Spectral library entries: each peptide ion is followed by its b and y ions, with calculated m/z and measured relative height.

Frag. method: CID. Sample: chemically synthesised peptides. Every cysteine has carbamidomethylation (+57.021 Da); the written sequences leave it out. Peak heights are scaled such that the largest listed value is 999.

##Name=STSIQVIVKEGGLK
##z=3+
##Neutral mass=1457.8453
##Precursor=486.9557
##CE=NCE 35
# mz Int. annotation
147.11 3 y1
159.11 4 y3(2+)
189.09 107 b2
252.14 1 y5(2+)
260.20 42 y2
276.12 6 b3
316.19 11 y6(2+)
317.22 4 y3
365.73 17 y7(2+)
374.24 14 y4
389.20 12 b4
422.27 20 y8(2+)
471.80 48 y9(2+)
503.28 9 y5
517.26 10 b5
535.83 100 y10(2+)
543.31 7 b10(2+)
571.82 5 b11(2+)
592.37 193 y11(2+)
600.34 10 b12(2+)
616.33 25 b6
631.38 9 y6
635.89 999 y12(2+)
656.88 11 b13(2+)
686.41 31 y13(2+)
729.41 3 b7
730.45 9 y7
828.48 6 b8
843.53 3 y8

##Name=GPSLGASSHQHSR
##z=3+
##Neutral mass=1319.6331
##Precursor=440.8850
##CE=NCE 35
# mz Int. annotation
155.08 43 b2
175.12 3 y1
200.11 2 y3(2+)
242.11 44 b3
262.15 6 y2
264.14 3 y4(2+)
332.67 7 y5(2+)
355.20 58 b4
376.18 23 y6(2+)
397.69 7 b9(2+)
399.21 15 y3
412.22 23 b5
419.70 81 y7(2+)
455.22 111 y8(2+)
461.72 4 b10(2+)
483.26 5 b6
483.73 999 y9(2+)
527.27 10 y4
530.25 3 b11(2+)
540.27 432 y10(2+)
570.29 6 b7
573.77 3 b12(2+)
583.79 598 y11(2+)
632.31 1 y12(2+)
664.33 1 y5
751.36 2 y6
794.38 2 b9
838.39 1 y7
909.43 1 y8
922.44 1 b10
966.45 1 y9

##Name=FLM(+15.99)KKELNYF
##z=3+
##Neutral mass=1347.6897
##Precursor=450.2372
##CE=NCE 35
# mz Int. annotation
166.09 225 y1
261.16 37 b2
329.15 54 y2
332.70 3 b5(2+)
397.22 10 b6(2+)
407.21 9 y6(2+)
408.20 15 b3
443.19 7 y3
453.76 4 b7(2+)
471.26 5 y7(2+)
510.78 82 b8(2+)
536.29 125 b4
544.78 65 y8(2+)
556.28 4 y4
592.31 999 b9(2+)
601.32 43 y9(2+)
664.39 3 b5
685.32 1 y5
793.43 1 b6
813.41 1 y6
906.51 10 b7
1020.55 1 b8

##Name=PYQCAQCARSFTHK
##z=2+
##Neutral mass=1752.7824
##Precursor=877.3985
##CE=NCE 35
# mz Int. annotation
284.17 67 y2
385.22 88 y3
389.18 100 b3
532.29 52 y4
549.21 45 b4
603.30 31 y10(2+)
619.32 136 y5
735.82 101 b12(2+)
748.31 203 b6
775.42 119 y6
804.35 999 b13(2+)
828.87 267 y13(2+)
846.46 213 y7
908.34 62 b7
979.38 77 b8
1006.49 269 y8
1134.55 49 y9
1135.48 281 b9
1205.58 125 y10
1222.51 87 b10
1365.61 248 y11
1369.58 246 b11
1470.63 390 b12
1493.67 45 y12
1607.68 84 b13
1656.74 40 y13

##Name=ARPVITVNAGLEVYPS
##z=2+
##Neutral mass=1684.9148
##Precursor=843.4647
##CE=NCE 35
# mz Int. annotation
325.20 23 b3
366.17 150 y3
424.27 42 b4
426.26 62 b8(2+)
465.23 23 y4
490.29 33 b10(2+)
537.35 106 b5
546.83 61 b11(2+)
594.28 118 y5
611.35 232 b12(2+)
638.40 96 b6
660.89 443 b13(2+)
707.36 109 y6
737.47 264 b7
742.42 999 b14(2+)
764.38 85 y7
790.94 951 b15(2+)
807.95 225 y15(2+)
835.42 29 y8
851.51 35 b8
922.55 70 b9
949.46 105 y9
979.57 56 b10
1048.53 52 y10
1092.65 143 b11
1149.58 49 y11
1221.69 111 b12
1262.66 8 y12
1320.76 409 b13
1458.78 30 y14
1483.83 672 b14

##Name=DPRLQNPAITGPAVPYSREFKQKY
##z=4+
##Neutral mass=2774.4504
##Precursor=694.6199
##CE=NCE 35
# mz Int. annotation
213.09 1 b2
238.47 1 y5(3+)
281.49 1 y6(3+)
305.67 2 b5(2+)
310.18 2 y2
357.20 5 y5(2+)
362.53 18 y8(3+)
362.69 18 b6(2+)
369.19 3 b3
411.22 75 b7(2+)
416.88 2 y9(3+)
421.72 1 y6(2+)
438.23 59 y3
446.74 340 b8(2+)
449.23 2 y10(3+)
482.26 7 y11(3+)
482.27 7 b4
503.28 181 b9(2+)
505.94 1 y12(3+)
538.29 126 y13(3+)
543.29 2 y8(2+)
553.80 216 b10(2+)
557.29 63 y14(3+)
566.33 5 y4
582.31 125 b11(2+)
590.98 149 y15(3+)
610.33 43 b5
628.67 155 y16(3+)
630.84 3 b12(2+)
645.35 17 b18(3+)
652.35 7 y17(3+)
666.36 875 b13(2+)
673.35 70 y10(2+)
684.70 95 y18(3+)
713.40 3 y5
715.89 15 b14(2+)
722.88 48 y11(2+)
724.37 72 b6
737.38 2 b20(3+)
758.40 11 y12(2+)
764.42 8 b15(2+)
765.40 3 y20(3+)
780.08 6 b21(3+)
806.93 885 y13(2+)
821.43 4 b7
822.77 5 b22(3+)
835.44 681 y14(2+)
845.95 2 b16(2+)
855.13 3 y22(3+)
865.47 9 b23(3+)
885.96 999 y15(2+)
889.47 2 b17(2+)
892.46 116 b8
942.50 594 y16(2+)
967.52 1 b18(2+)
978.02 21 y17(2+)
998.54 1 y7
1005.55 33 b9
1026.55 22 y18(2+)
1106.60 11 b10
1147.60 1 y20(2+)
1163.62 13 b11
1233.65 1 b22(2+)
1282.19 1 y22(2+)
1345.69 1 y10

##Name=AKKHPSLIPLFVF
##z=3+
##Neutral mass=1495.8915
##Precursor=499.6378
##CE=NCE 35
# mz Int. annotation
166.09 352 y1
200.14 1 b2
233.15 1 b4(2+)
265.15 147 y2
281.68 1 b5(2+)
328.23 2 b3
381.73 3 b7(2+)
412.22 227 y3
465.29 4 b4
486.80 3 b9(2+)
525.31 1 y4
562.35 2 b5
622.36 22 y5
649.38 3 b6
649.39 3 y11(2+)
666.41 999 b12(2+)
713.43 1 y12(2+)
735.44 2 y6
762.46 1 b7
848.53 1 y7
875.55 1 b8
935.56 1 y8
1032.61 1 y9
1085.68 1 b10
1232.75 1 b11

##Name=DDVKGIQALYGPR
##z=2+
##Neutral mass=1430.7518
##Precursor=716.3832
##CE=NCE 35
# mz Int. annotation
231.06 7 b2
272.17 12 y2
314.67 2 b6(2+)
329.19 79 y3
330.13 40 b3
402.72 1 y7(2+)
414.22 5 b8(2+)
458.22 17 b4
459.26 3 y8(2+)
470.76 1 b9(2+)
487.77 4 y9(2+)
492.26 119 y4
515.25 43 b5
551.82 428 y10(2+)
552.29 428 b10(2+)
601.36 999 y11(2+)
605.34 84 y5
628.33 90 b6
629.33 30 b12(2+)
658.87 188 y12(2+)
676.38 160 y6
756.39 22 b7
804.44 357 y7
827.43 17 b8
917.52 115 y8
940.51 32 b9
974.54 957 y9
1102.64 63 y10
1103.57 92 b10
1160.59 12 b11
1201.71 2 y11
1257.65 4 b12

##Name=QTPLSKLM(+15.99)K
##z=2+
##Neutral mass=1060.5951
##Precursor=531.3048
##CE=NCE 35
# mz Int. annotation
230.11 187 b2
268.17 4 y4(2+)
294.15 81 y2
311.68 9 y5(2+)
327.17 20 b3
328.19 1 b6(2+)
368.23 2 y6(2+)
384.73 15 b7(2+)
407.23 82 y3
416.75 426 y7(2+)
440.25 17 b4
458.25 78 b8(2+)
467.28 94 y8(2+)
527.28 3 b5
535.33 12 y4
622.36 96 y5
655.38 6 b6
735.44 97 y6
768.46 49 b7
832.50 999 y7
915.50 44 b8
933.54 25 y8

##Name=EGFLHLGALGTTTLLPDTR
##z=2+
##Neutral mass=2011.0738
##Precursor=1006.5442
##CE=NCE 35
# mz Int. annotation
334.14 12 b3
391.19 23 y3
447.22 12 b4
488.25 734 y4
509.28 13 y9(2+)
584.28 224 b5
599.32 3 b12(2+)
601.33 328 y5
697.37 516 b6
706.38 52 b14(2+)
714.41 93 y6
754.39 106 b7
783.44 259 y15(2+)
815.46 124 y7
825.43 359 b8
839.98 66 y16(2+)
913.51 112 y17(2+)
916.51 164 y8
938.51 483 b9
942.02 130 y18(2+)
995.53 179 b10
1017.56 267 y9
1074.58 751 y10
1096.58 103 b11
1187.66 375 y11
1197.63 28 b12
1258.70 198 y12
1298.67 48 b13
1315.72 999 y13
1411.76 236 b14
1428.81 506 y14
1524.84 892 b15
1565.86 85 y15
1621.89 16 b16
1736.92 464 b17
1837.97 10 b18

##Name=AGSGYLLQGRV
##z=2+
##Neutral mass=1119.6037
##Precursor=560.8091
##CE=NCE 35
# mz Int. annotation
216.10 24 b3
273.12 26 b4
274.19 54 y2
331.21 577 y3
343.22 3 y6(2+)
424.75 22 y7(2+)
436.18 167 b5
459.27 593 y4
496.78 87 y9(2+)
502.27 999 b10(2+)
525.29 45 y10(2+)
549.27 245 b6
572.35 593 y5
662.35 238 b7
685.44 469 y6
790.41 323 b8
847.43 29 b9
848.50 82 y7
905.52 84 y8
992.55 8 y9
1003.53 17 b10